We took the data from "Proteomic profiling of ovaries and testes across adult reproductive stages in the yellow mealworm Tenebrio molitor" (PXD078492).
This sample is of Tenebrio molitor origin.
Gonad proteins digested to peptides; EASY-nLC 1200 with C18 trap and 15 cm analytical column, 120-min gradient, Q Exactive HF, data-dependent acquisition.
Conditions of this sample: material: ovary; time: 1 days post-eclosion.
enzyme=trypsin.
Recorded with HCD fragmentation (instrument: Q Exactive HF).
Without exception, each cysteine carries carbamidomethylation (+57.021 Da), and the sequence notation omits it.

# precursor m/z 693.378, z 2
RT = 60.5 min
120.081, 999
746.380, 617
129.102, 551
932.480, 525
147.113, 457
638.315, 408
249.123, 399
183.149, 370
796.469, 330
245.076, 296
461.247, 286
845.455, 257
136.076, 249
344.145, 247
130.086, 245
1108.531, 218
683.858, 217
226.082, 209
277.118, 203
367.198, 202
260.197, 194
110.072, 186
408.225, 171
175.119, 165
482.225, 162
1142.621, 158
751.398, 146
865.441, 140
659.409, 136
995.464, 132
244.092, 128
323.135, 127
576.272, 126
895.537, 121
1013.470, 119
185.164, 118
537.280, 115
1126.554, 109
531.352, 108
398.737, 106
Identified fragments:
| m/z | ion |
|---|---|
| 147.11 | y1 |
| 260.20 | y2 |
| 531.35 | y5 |
| 659.41 | y6 |
| 796.47 | y7 |
| 398.74 | y7 2+ |
| 895.54 | y8 |
| 245.08 | b2 |
| 344.15 | b3 |
| 1013.47 | b9 |
| 1126.55 | b10 |
| 129.10 | y1-H2O |
| 130.09 | y1-NH3 |
| 995.46 | b9-H2O |
| 110.07 | immonium H |
| 120.08 | immonium F |
Putative IDs:
1. EDVFVHQSAIIK	0.99
Mods: none; Molecular formula: C63H100N16O19; Explained intensity: 43%; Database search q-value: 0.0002; Protein match: Cullin-3 (GEV33_010066, A0A8J6HEJ6); Residues: 1940-1951; Neutral mass: 1384.741 Da; Order not fixed by the main ion series: E1-D2, S8-A9
Probably co-isolated: FENENIGVDGYK, charge 2, m/z 692.82; its peaks: b2 277.12, y3 367.20, y4 482.23, y6 638.32, y7 751.40, y8 865.44, y10 1108.53